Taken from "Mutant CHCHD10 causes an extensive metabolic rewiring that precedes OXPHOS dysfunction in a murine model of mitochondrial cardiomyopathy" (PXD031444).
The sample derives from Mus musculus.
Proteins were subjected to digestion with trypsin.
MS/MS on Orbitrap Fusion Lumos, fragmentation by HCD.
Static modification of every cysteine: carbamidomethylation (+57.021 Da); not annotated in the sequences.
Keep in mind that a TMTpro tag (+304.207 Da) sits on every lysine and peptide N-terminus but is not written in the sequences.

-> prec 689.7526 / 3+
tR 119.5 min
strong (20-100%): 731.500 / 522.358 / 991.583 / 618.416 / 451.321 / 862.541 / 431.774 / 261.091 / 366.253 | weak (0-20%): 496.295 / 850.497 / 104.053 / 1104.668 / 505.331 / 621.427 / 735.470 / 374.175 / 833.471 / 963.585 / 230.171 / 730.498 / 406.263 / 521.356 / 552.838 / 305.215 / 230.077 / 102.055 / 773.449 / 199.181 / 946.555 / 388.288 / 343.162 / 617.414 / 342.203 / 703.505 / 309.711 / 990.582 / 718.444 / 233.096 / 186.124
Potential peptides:
1) TVLIMELIN[+0.9840]NVAK (98%)
Monoisotopic mass: 2066.2306 Da
Precursor mass error: +2.6 ppm
Explained intensity: 84%
Backbone bonds with an ion: 12 of 12
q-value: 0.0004
Protein: ATP synthase F(1) complex catalytic subunit beta, mitochondrial (Atp5f1b, P56480)
Observed mass: 2066.236 Da
Fragment annotation:
451.32: y1
522.36: y2
621.43: y3
735.47: y4
850.50: y5
963.59: y6
406.26: b1
505.33: b2
618.42: b3
731.50: b4
862.54: b5
991.58: b6
1104.67: b7
718.44: y4-NH3
833.47: y5-NH3
946.56: y6-NH3
773.45: y11-NH3++
703.51: a4
230.08: int. N[+0.9840]N
233.10: int. ME-CO
261.09: int. ME
342.20: int. LIN[+0.9840]
343.16: int. IN[+0.9840]N
374.18: int. IME
102.06: E immonium
104.05: M immonium
305.22: cleaved tag